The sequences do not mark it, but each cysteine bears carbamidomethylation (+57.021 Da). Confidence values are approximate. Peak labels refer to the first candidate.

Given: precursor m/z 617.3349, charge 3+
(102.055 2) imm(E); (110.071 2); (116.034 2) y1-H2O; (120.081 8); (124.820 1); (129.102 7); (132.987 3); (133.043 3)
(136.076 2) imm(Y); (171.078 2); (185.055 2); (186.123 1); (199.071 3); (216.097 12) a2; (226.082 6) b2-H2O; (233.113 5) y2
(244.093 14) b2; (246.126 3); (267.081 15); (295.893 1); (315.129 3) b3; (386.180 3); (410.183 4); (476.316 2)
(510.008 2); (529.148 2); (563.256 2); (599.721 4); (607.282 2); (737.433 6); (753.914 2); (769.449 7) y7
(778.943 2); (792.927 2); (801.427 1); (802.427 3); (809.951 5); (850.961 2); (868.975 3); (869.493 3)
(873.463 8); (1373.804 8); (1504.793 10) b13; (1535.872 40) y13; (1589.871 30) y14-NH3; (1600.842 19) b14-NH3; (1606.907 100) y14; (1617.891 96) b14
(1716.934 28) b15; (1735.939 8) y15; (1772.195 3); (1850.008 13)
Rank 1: NEAYGRKYVPRAVLVD (90%)
Modifications: none
Elemental formula: C83H132N24O24
Theoretical neutral mass: 1848.9846 Da
Backbone bonds with an ion: 7 of 15
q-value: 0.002
Species: Homo sapiens
Observed mass: 1848.983 Da

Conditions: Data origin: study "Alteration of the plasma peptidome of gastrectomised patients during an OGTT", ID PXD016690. Derived from Homo sapiens. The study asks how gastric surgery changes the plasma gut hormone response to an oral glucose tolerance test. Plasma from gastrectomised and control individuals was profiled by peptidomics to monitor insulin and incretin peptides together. Sample conditions: material: blood plasma; extract: acetonitrile precipitation and HLB solid-phase extraction (peptides). Digestion: none; peptides measured without protease treatment. Measurements were performed with Q Exactive as the instrument.